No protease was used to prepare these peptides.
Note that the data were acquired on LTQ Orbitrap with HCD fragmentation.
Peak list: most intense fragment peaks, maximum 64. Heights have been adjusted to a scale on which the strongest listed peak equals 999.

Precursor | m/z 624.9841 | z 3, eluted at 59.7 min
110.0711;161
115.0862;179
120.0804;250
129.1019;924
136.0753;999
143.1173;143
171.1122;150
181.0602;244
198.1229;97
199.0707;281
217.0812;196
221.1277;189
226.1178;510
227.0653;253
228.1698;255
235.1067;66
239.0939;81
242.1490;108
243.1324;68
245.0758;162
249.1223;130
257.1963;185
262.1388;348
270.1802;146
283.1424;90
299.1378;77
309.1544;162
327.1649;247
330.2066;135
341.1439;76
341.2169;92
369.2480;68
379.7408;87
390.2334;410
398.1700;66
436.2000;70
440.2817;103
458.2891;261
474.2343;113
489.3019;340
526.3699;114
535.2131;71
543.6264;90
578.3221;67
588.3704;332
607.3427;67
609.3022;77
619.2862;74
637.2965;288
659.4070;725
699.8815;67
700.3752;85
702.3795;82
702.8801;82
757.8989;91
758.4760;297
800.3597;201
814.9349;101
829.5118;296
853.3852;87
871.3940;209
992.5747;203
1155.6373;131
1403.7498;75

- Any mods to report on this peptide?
  None.

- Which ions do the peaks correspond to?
  120.0804 is imm(F) | 136.0753 is imm(Y) | 143.1173 is internal-AV-CO | 171.1122 is internal-AV | 198.1229 is internal-PQ-CO | 217.0812 is a2 | 221.1277 is internal-TF-CO | 226.1178 is internal-PQ | 227.0653 is b2-H2O | 228.1698 is internal-VK | 235.1067 is internal-YA | 242.1490 is internal-AVA | 245.0758 is b2 | 249.1223 is internal-TF | 257.1963 is internal-KK | 262.1388 is y2 | 270.1802 is internal-VAV | 309.1544 is internal-PQT-H2O | 327.1649 is internal-PQT | 330.2066 is y6++ | 341.1439 is internal-DPQ | 341.2169 is internal-AVAV | 369.2480 is internal-VAVV | 379.7408 is y7++ | 390.2334 is y3 | 398.1700 is internal-YYA | 474.2343 is internal-PQTF | 489.3019 is y4 | 543.6264 is y14+++ | 578.3221 is y10++ | 588.3704 is y5 | 637.2965 is internal-PQTFY | 659.4070 is y6 | 702.3795 is y12++ | 702.8801 is y12++ 13C | 757.8989 is y13-NH3++ | 758.4760 is y7 | 800.3597 is internal-PQTFYY | 814.9349 is y14++ | 829.5118 is y8 | 992.5747 is y9 | 1155.6373 is y10 | 1403.7498 is y12

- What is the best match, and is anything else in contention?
  EDPQTFYYAVAVVKKD, 99%